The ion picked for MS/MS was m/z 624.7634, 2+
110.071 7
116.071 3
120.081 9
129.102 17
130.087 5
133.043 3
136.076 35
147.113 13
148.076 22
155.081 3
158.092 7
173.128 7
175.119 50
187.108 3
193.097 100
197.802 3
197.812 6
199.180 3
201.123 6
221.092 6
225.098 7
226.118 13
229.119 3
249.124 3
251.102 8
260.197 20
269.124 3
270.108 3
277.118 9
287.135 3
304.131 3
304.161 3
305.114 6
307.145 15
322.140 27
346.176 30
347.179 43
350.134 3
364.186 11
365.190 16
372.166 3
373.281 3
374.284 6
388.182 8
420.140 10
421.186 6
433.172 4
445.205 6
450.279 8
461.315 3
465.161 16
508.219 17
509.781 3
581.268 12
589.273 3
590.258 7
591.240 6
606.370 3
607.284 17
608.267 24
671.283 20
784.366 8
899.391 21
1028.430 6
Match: (cam)-YEDLYSNC(cam)K
ID confidence: probable, 90%
Elemental formula: C53H77N13O20S
Monoisotopic mass: 1247.5129 Da
Intensity explained: 47%
Backbone bonds with an ion: 8 of 8
From protein: Cysteine-rich secretory protein 3 (CRISP3, P54108)
Neutral mass: 1247.512 Da
Residues whose order the peaks leave open: none
Peak labels: y1-H2O 129.10; y1-NH3 130.09; immonium C(cam) 133.04; immonium Y 136.08; y1 147.11; a1 193.10; b1 221.09; y2 307.15; a2 322.14; internal-LYS-H2O 346.18; b2 350.13; internal-LYS 364.19; y3 421.19; b3 465.16; y4 508.22; y5 671.28; y6 784.37; y7 899.39; y8 1028.43

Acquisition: The sample is from Homo sapiens. Conditions of this sample: material: sputum. The protein sample was treated with trypsin for digestion. Analysis was carried out on Q Exactive HF.